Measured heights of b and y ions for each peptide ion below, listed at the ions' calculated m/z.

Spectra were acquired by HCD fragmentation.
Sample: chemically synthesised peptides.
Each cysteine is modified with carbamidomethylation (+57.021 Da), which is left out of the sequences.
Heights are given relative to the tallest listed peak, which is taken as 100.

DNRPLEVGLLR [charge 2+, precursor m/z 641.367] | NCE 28
175.119   4 (y1+)
230.077   1 (b2+)
288.203   1 (y2+)
386.178   5 (b3+)
441.227   1 (b8++)
448.782   1 (y8++)
458.309   1 (y4+)
497.769   1 (b9++)
526.832   1 (y9++)
554.311   1 (b10++)
557.377   4 (y5+)
583.854   100 (y10++)
596.315   1 (b5+)
686.420   1 (y6+)
725.358   3 (b6+)
799.504   1 (y7+)
824.426   1 (b7+)
881.448   1 (b8+)
896.556   8 (y8+)
994.532   1 (b9+)
1107.616   2 (b10+)

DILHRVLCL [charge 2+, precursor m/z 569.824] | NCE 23
132.102   7 (y1+)
229.118   28 (b2+)
292.133   50 (y2+)
342.202   9 (b3+)
367.719   4 (b6++)
399.226   28 (y6++)
405.217   10 (y3+)
424.261   13 (b7++)
455.768   77 (y7++)
479.261   15 (b4+)
504.276   100 (b8++)
504.285   100 (y4+)
512.310   11 (y8++)
635.362   12 (b5+)
660.386   29 (y5+)
734.431   18 (b6+)
797.445   47 (y6+)
847.515   54 (b7+)
910.529   25 (y7+)

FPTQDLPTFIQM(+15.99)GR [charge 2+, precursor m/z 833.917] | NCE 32
175.119   2 (y1+)
232.140   5 (y2+)
245.128   19 (b2+)
346.176   12 (b3+)
379.176   4 (y3+)
474.235   7 (b4+)
483.247   7 (y8++)
507.234   11 (y4+)
539.789   2 (y9++)
589.262   23 (b5+)
620.318   8 (y5+)
661.332   1 (y11++)
702.346   10 (b6+)
711.856   1 (y12++)
760.382   8 (y13++)
767.387   6 (y6+)
799.398   1 (b7+)
868.435   7 (y7+)
900.446   2 (b8+)
965.487   100 (y8+)
1047.515   1 (b9+)
1078.571   17 (y9+)
1160.599   1 (b10+)
1193.598   16 (y10+)
1288.657   1 (b11+)
1321.657   7 (y11+)
1422.705   13 (y12+)
1519.757   1 (y13+)

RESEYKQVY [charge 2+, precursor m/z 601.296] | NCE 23
182.081   5 (y1+)
281.150   15 (y2+)
286.151   1 (b2+)
373.183   1 (b3+)
397.196   1 (b6++)
409.208   8 (y3+)
461.225   20 (b7++)
510.759   100 (b8++)
537.303   2 (y4+)
665.289   12 (b5+)
700.366   4 (y5+)
793.384   34 (b6+)
921.442   14 (b7+)

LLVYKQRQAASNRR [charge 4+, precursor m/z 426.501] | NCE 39
166.114   1 (y2++)
175.119   81 (y1+)
223.135   1 (y3++)
227.175   24 (b2+)
266.651   2 (y4++)
302.170   3 (y5++)
331.220   2 (y2+)
337.688   3 (y6++)
362.867   5 (y9+++)
401.718   7 (y7++)
405.566   26 (y10+++)
445.263   2 (y3+)
459.920   100 (y11+++)
479.768   3 (y8++)
492.943   75 (y12+++)
530.638   17 (y13+++)
532.295   4 (y4+)
543.797   11 (y9++)
603.332   6 (y5+)
607.845   24 (y10++)
674.369   4 (y6+)
689.377   28 (y11++)
738.911   4 (y12++)
802.428   2 (y7+)

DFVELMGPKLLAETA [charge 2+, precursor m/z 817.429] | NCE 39
191.103   48 (y2+)
263.103   100 (b2+)
362.171   39 (b3+)
491.214   32 (b4+)
604.298   10 (b5+)
735.338   5 (b6+)
842.498   4 (y8+)
899.520   4 (y9+)
1130.591   9 (b10+)
1243.676   4 (b11+)

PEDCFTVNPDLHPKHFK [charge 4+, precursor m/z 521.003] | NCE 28
147.113   5 (y1+)
227.103   4 (b2+)
294.181   7 (y2+)
328.698   3 (y5++)
342.130   12 (b3+)
373.542   14 (y9+++)
397.227   2 (y6++)
411.556   3 (y10+++)
431.240   7 (y3+)
453.769   11 (y7++)
502.160   30 (b4+)
511.283   9 (y8++)
559.335   1 (y4+)
559.809   100 (y9++)
616.830   81 (y10++)
645.633   1 (b16+++)
649.229   22 (b5+)
656.388   25 (y5+)
666.365   27 (y11++)
716.888   9 (y12++)
750.276   22 (b6+)
793.447   7 (y6+)
849.345   4 (b7+)
906.531   4 (y7+)
1021.558   3 (y8+)
1118.611   4 (y9+)

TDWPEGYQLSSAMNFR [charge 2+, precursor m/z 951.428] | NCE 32
175.119   14 (y1+)
217.082   9 (b2+)
322.187   7 (y2+)
403.161   10 (b3+)
436.230   11 (y3+)
500.214   8 (b4+)
567.271   12 (y4+)
638.308   13 (y5+)
686.278   3 (b6+)
725.340   31 (y6+)
750.351   66 (y13++)
812.372   83 (y7+)
843.391   20 (y14++)
849.341   3 (b7+)
925.456   71 (y8+)
1053.515   71 (y9+)
1216.578   30 (y10+)
1273.599   78 (y11+)
1402.642   37 (y12+)
1499.695   100 (y13+)

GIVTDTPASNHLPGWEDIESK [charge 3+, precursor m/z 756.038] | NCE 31
147.113   17 (y1+)
171.113   61 (b2+)
234.145   28 (y2+)
270.181   28 (b3+)
363.187   13 (y3+)
476.271   18 (y4+)
530.751   13 (y9++)
587.293   5 (y10++)
587.304   5 (b6+)
591.298   15 (y5+)
684.356   6 (b7+)
720.341   13 (y6+)
840.405   89 (y15++)
890.929   37 (y16++)
906.420   7 (y7+)
948.442   33 (y17++)
963.442   13 (y8+)
998.966   75 (y18++)
1048.500   29 (y19++)
1060.495   100 (y9+)
1060.500   100 (b20++)
1173.579   13 (y10+)

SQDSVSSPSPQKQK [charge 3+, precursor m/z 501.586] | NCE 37
147.113   10 (y1+)
216.098   51 (b2+)
275.171   12 (y2+)
314.692   14 (y5++)
331.125   13 (b3+)
358.208   6 (y6++)
403.266   24 (y3+)
406.735   36 (y7++)
418.157   4 (b4+)
450.251   19 (y8++)
493.767   26 (y9++)
531.325   7 (y4+)
543.301   7 (y10++)
586.817   5 (y11++)
628.378   100 (y5+)
644.331   11 (y12++)
715.410   29 (y6+)
812.462   85 (y7+)
899.495   26 (y8+)
986.527   56 (y9+)
1085.595   2 (y10+)

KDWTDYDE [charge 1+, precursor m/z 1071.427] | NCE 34
148.060   4 (y1+)
244.129   80 (b2+)
263.087   26 (y2+)
426.151   13 (y3+)
430.208   78 (b3+)
531.256   46 (b4+)
541.178   4 (y4+)
642.225   3 (y5+)
646.283   100 (b5+)
809.346   37 (b6+)
828.305   9 (y6+)
924.373   49 (b7+)